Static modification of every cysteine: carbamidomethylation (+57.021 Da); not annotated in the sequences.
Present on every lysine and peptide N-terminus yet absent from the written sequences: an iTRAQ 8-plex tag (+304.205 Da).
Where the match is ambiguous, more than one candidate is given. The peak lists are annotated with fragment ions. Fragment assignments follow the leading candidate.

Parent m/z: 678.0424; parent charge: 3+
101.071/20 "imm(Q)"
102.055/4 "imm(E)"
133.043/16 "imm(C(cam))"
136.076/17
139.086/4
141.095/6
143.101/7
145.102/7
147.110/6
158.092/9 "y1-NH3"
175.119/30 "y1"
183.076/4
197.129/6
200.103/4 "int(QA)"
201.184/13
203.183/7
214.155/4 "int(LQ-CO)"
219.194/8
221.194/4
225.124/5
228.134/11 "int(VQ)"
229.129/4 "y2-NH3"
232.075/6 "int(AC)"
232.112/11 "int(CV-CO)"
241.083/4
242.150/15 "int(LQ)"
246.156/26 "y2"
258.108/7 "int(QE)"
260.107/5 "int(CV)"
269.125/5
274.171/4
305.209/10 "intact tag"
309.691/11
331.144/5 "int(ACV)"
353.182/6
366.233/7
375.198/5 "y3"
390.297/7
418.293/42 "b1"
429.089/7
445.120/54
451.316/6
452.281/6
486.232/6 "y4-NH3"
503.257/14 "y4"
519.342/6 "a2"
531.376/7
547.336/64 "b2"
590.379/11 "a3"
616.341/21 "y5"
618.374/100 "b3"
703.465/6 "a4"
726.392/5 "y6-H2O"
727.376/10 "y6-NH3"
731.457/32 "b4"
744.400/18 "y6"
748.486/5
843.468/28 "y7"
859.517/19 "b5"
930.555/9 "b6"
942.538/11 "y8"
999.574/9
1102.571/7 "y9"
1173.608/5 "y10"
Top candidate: LEALQACVVQLQEAR (99%)
Modifications: only the fixed ones; Matched intensity: 73%; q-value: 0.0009; Order not fixed by the main ion series: none

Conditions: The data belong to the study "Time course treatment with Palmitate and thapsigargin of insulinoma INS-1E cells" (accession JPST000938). Sample species: Rattus rattus. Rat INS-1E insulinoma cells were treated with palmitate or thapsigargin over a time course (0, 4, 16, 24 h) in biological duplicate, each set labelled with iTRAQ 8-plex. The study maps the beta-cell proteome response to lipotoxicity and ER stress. The sample: material: INS-1E insulinoma cells; strain: INS-1E. The enzyme used for digestion was trypsin. The instrument in this experiment was LTQ Orbitrap Velos; ions were fragmented by HCD.